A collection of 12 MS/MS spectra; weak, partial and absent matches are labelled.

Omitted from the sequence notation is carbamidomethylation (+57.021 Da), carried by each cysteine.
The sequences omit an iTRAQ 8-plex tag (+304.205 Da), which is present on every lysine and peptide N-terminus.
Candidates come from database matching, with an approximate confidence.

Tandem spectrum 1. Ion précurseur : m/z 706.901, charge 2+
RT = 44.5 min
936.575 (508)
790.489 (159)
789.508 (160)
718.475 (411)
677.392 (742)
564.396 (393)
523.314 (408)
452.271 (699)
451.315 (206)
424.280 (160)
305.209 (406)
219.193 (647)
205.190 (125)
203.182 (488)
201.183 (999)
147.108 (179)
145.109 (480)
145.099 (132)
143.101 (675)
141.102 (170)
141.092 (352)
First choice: unidentified

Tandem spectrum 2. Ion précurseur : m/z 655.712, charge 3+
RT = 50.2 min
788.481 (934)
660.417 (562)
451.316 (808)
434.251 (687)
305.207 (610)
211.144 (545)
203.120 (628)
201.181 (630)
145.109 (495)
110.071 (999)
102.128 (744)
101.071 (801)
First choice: EILQPIYTDHK
Estimated probability: 70%
Ions assigned: 110.07 [H immonium], 788.48 [b4], 451.32 [y1], 101.07 [Q immonium], 434.25 [b1], 660.42 [b3], 211.14 [int PI]

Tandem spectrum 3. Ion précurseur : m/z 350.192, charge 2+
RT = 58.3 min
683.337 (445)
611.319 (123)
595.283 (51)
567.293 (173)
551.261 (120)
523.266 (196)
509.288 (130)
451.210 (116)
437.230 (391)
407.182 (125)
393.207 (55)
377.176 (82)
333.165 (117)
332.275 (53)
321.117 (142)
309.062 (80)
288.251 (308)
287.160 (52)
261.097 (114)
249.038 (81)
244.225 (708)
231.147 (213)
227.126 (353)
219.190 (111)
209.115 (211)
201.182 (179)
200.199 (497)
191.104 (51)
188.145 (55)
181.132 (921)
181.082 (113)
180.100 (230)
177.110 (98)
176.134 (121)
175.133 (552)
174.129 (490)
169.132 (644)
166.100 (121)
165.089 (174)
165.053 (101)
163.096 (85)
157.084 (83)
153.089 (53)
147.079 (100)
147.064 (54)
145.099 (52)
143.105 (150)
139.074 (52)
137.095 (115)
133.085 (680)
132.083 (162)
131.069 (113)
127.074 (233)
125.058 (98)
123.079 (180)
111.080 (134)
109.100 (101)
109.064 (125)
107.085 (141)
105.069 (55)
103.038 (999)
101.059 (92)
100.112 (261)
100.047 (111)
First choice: no confident match

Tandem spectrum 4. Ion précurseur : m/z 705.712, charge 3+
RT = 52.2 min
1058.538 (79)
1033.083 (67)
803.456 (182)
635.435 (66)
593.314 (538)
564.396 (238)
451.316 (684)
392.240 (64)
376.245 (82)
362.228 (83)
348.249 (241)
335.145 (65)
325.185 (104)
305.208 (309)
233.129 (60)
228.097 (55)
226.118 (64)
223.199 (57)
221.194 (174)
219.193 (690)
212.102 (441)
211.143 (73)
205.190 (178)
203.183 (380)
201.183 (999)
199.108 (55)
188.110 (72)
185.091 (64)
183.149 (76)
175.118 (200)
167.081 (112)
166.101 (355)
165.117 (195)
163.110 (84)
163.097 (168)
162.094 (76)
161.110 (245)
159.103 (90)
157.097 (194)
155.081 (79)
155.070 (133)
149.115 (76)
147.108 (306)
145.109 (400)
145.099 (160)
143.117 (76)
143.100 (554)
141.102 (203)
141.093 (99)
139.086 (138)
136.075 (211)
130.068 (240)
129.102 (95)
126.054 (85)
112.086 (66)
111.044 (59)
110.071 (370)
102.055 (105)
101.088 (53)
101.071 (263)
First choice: SSNPLGS[+79.9663]EPNLALK
Estimated probability: 85%
Ions assigned: 451.32 [y1], 593.31 [b3], 305.21 [cleaved tag], 564.40 [y2], 803.46 [b5], 102.06 [E immonium], 1058.54 [b8-H3PO4], 635.44 [y3], 392.24 [b1]

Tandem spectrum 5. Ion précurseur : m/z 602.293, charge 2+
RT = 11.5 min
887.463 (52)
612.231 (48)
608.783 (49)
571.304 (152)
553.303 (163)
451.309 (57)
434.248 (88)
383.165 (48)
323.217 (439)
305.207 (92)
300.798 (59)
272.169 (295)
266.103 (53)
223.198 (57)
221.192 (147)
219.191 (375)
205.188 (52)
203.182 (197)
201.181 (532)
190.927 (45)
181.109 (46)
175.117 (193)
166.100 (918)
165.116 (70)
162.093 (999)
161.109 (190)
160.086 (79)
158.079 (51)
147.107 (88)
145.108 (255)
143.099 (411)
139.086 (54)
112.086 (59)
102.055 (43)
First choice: EHPPS[+79.9663]PR
Estimated probability: 55%
Ions assigned: 272.17 [y2], 175.12 [y1], 553.30 [parent-H3PO4++], 571.30 [b2], 434.25 [b1], 112.09 [R-NH3 immonium], 102.06 [E immonium]

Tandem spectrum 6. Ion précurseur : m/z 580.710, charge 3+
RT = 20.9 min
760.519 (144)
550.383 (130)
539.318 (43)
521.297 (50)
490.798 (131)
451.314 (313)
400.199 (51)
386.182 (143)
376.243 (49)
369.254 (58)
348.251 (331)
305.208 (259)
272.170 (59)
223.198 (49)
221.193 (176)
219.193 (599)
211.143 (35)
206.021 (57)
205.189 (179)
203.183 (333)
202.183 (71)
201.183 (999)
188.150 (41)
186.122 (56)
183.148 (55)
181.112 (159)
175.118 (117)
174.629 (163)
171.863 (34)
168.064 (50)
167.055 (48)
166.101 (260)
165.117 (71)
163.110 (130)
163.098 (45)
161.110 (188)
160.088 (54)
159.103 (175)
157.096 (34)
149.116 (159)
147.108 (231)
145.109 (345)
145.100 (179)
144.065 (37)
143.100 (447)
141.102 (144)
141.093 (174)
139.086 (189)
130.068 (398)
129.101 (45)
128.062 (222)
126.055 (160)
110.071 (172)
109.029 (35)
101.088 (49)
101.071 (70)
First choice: KNEPIVK
Estimated probability: 55%
Ions assigned: 451.31 [y1], 305.21 [cleaved tag], 760.52 [y4], 490.80 [b3++], 550.38 [y2], 369.25 [b1++], 539.32 [b4++]

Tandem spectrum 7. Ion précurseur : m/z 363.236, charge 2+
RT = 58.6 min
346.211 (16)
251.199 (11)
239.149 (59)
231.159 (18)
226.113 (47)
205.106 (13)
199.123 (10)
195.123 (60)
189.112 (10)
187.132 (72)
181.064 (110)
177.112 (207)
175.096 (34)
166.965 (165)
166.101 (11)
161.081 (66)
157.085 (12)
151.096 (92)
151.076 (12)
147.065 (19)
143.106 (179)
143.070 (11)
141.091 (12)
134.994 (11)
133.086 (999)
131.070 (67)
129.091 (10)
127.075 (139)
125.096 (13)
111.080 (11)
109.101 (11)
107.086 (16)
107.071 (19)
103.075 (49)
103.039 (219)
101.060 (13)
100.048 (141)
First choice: no peptide assigned

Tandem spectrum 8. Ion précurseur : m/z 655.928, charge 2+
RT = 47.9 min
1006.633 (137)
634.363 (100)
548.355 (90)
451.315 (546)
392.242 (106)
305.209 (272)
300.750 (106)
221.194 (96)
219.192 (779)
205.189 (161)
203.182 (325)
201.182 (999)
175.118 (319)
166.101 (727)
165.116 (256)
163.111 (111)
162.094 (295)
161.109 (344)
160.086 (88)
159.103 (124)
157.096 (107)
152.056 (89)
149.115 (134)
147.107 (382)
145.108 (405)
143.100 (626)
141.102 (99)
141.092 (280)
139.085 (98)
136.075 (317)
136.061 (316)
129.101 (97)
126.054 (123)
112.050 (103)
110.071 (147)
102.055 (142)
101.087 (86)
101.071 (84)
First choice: unknown

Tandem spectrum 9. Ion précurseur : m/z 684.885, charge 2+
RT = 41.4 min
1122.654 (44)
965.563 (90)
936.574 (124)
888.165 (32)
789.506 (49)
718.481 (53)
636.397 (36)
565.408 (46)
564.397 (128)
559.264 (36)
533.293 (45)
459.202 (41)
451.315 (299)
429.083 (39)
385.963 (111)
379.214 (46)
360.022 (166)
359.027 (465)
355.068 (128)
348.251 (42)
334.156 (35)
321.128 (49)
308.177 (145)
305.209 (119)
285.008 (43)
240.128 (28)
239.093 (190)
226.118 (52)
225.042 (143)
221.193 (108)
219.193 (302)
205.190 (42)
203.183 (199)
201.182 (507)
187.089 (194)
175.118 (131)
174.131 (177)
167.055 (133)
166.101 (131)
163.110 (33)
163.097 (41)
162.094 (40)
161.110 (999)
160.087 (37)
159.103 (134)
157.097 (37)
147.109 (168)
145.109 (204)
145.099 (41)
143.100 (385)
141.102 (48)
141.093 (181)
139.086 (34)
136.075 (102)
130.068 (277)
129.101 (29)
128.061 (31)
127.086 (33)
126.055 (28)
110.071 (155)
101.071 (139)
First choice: no peptide assigned

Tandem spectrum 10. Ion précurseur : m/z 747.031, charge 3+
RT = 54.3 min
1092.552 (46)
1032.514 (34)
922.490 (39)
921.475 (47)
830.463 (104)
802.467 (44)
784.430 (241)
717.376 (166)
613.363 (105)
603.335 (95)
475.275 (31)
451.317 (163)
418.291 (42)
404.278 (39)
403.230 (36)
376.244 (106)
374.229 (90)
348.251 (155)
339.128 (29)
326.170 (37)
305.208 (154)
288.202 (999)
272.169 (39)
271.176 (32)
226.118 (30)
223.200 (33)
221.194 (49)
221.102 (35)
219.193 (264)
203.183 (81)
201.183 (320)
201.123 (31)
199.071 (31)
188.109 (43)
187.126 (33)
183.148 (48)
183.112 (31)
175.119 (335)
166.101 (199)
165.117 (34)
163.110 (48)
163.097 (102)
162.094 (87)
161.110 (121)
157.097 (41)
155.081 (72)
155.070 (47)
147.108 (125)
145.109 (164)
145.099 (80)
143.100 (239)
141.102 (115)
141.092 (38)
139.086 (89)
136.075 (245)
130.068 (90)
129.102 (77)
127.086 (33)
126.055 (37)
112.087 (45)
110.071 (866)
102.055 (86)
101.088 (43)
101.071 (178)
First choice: S[+79.9663]TQNLFDQHGNPIDLR
Estimated probability: 70%
Also possible: ST[+79.9663]QNLFDQHGNPIDLR, 25%
Localization is not certain.
Ions assigned for the leading candidate: 288.20 [y2], 110.07 [H immonium], 175.12 [y1], 784.43 [y7], 101.07 [Q immonium], 717.38 [b4-H3PO4], 613.36 [y5], 830.46 [b5-H3PO4], 603.34 [b3-H3PO4], 921.48 [y8], 1092.55 [b7-H3PO4], 112.09 [R-NH3 immonium], 326.17 [int PID], 403.23 [y3], 1032.51 [y9-NH3], 271.18 [y2-NH3], 475.28 [b2-H3PO4]

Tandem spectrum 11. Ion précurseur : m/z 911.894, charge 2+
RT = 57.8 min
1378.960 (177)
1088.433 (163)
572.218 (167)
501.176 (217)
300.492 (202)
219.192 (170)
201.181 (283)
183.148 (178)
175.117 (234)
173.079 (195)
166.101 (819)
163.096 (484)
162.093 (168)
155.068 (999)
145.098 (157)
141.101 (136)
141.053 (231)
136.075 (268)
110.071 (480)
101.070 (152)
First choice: unidentified

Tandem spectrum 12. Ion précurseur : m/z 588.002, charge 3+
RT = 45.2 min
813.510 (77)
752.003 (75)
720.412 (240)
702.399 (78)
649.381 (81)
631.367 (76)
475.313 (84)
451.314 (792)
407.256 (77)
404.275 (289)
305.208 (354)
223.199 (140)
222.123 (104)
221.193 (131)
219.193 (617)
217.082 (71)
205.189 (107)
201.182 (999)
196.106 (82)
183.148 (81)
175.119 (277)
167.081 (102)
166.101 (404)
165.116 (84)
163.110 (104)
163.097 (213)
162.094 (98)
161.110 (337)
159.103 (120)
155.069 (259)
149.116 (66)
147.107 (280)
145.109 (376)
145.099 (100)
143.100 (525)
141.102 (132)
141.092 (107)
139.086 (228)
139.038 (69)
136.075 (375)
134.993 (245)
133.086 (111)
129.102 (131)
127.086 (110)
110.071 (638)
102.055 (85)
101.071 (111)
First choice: VASSALTS[+79.9663]PLK
Estimated probability: 55%
Also possible: VASSALT[+79.9663]SPLK, 15%
Localization is not certain.
Ions assigned for the leading candidate: 451.31 [y1], 305.21 [cleaved tag], 404.28 [b1], 720.41 [b5], 475.31 [b2], 649.38 [b4], 702.40 [b5-H2O], 631.37 [b4-H2O]

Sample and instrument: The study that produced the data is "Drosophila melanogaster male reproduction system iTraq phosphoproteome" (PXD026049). Organism(s): Drosophila melanogaster. Sample details: material: male reproductive system (testis, accessory gland, ejaculatory duct, ejaculatory bulb); extract: TiO2 phosphopeptide enrichment; mixed conditions: Wolbachia wMel-infected and uninfected males, 3 replicates each. Protease: trypsin. Peptides were fragmented with HCD and the spectra were recorded on Q Exactive HF.